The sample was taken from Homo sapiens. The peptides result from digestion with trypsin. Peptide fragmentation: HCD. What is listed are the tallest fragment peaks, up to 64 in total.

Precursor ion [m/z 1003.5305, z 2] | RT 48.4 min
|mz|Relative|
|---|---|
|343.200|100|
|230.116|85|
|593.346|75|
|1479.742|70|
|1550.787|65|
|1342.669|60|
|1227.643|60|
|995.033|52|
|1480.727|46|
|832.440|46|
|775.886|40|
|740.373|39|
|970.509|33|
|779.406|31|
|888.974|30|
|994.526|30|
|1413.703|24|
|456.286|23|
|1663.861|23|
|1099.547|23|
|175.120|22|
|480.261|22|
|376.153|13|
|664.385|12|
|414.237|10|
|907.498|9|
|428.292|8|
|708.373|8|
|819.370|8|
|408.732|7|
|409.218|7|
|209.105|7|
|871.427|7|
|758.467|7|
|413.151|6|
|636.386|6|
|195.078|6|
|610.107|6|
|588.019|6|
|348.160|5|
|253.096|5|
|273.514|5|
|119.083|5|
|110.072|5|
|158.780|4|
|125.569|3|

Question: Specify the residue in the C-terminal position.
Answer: Arginine, symbol R.

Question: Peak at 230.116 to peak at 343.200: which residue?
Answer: Gap 113.084: leucine or isoleucine (L/I), residue mass 113.084.

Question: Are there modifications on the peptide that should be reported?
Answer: No modifications to list.

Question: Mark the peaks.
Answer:
175.120,y1 +R
409.218,y3 +FS
480.261,y4 +A
593.346,y5 +I
708.373,y6 +D
871.427,y7 +Y
970.509,y8 +V
1099.547,y9 +E
1227.643,y10 +K
1342.669,y11 +D
1479.742,y12 +H
740.373,y12(2+)
1550.787,y13 +A
775.886,y13(2+)
1663.861,y14 +I
832.440,y14(2+)
888.974,y15(2+) +L
230.116,b2 +TQ
343.200,b3 +L
456.286,b4 +I
664.385,b6 +AH
779.406,b7 +D
907.498,b8 +K
1413.703,b12
428.292,a4
636.386,a6
994.526,parent-18(2+)
995.033,parent-17(2+)
209.105,internal AH
253.096,internal HD
110.072,Imm-H

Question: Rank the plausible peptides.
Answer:
* TQLIAHDKEVYDIAFSR, high

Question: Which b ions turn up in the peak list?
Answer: b2, b3, b4, b6, b7, b8 and b12.